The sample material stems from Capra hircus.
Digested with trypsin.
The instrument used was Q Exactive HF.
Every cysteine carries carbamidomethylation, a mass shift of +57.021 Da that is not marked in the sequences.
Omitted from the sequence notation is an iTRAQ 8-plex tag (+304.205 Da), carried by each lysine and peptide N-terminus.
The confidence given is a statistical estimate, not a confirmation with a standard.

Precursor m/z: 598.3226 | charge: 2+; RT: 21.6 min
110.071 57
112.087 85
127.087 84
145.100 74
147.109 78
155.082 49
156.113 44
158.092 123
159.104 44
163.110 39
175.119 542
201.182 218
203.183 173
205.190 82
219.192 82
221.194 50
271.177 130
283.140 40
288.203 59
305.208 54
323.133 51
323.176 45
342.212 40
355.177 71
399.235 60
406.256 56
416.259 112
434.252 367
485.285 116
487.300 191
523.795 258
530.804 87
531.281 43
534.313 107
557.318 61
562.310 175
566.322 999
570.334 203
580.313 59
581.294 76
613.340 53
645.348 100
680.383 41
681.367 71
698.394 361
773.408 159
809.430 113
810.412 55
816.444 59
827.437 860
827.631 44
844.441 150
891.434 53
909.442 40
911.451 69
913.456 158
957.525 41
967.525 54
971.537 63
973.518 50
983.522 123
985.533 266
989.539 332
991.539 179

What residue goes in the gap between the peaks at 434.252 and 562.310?
Taking the difference yields 128.058, in agreement with glutamine (Q), residue mass 128.059.

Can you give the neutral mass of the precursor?
Computed: 1194.631 Da. Method: (m/z − 1.00728) × 2.

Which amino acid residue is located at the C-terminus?
The residue is arginine (R).

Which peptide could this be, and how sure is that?
1. EQM(+15.99)AGALR [0.99]

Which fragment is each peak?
{"precursor-CH4SO++": 566.322, "y1": 175.119, "b1": 434.252, "y7-CH4SO": 698.394, "y6-CH4SO": 570.334, "y5": 487.300, "b2": 562.310, "b5-CH4SO": 773.408, "b6-CH4SO": 844.441, "y2-NH3": 271.177, "y1-NH3": 158.092, "y4": 416.259, "a2": 534.313, "b3-CH4SO": 645.348, "immonium R-NH3": 112.087, "a3": 681.367, "y4-NH3": 399.235, "y2": 288.203, "a1": 406.256, "b6-NH3": 891.434, "b7-CH4SO": 957.525, "y3-NH3": 342.212}

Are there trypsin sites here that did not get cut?
None were missed.

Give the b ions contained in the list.
b1 and b2.

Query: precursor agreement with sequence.
From the calculated m/z, 598.3240, an error of -2.3 ppm follows.